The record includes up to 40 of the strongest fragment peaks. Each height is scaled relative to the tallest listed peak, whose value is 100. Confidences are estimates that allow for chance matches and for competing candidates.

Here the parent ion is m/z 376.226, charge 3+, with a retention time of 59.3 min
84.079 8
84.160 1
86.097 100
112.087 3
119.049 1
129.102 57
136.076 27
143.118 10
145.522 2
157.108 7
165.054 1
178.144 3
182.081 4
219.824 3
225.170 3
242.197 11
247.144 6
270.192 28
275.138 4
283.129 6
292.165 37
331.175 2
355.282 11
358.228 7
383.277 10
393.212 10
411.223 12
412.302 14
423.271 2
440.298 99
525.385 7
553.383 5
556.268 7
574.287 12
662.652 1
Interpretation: RLIGIYKTY
Conf.: almost certain
Modifications: none
Elemental formula: C54H87N13O13
Backbone bonds with an ion: 7 of 8
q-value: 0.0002
Source protein: Structural maintenance of chromosomes protein 4 (SMC4, Q9NTJ3)
Location: 1261-1269
Residues whose order the peaks leave open: R1-L2
Peak annotations:
84.079 8 immonium K-NH3
84.160 1 none
86.097 100 immonium L/I
112.087 3 immonium R-NH3
119.049 1 none
129.102 57 none
136.076 27 immonium Y
143.118 10 none
145.522 2 none
157.108 7 none
165.054 1 none
178.144 3 none
182.081 4 y1
219.824 3 none
225.170 3 none
242.197 11 a2
247.144 6 none
270.192 28 b2
275.138 4 none
283.129 6 y2
292.165 37 int(YK)
331.175 2 none
355.282 11 a3
358.228 7 none
383.277 10 b3
393.212 10 y3-H2O
411.223 12 y3
412.302 14 a4
423.271 2 b4-NH3
440.298 99 b4
525.385 7 a5
553.383 5 b5
556.268 7 none
574.287 12 y4
662.652 1 none

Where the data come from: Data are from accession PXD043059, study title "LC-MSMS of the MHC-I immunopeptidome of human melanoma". The sample was obtained from Homo sapiens. Conditions of this sample: extract: MHC class I immunoprecipitated peptides. No protease step here; the peptides were measured undigested. The instrument used was orbitrap.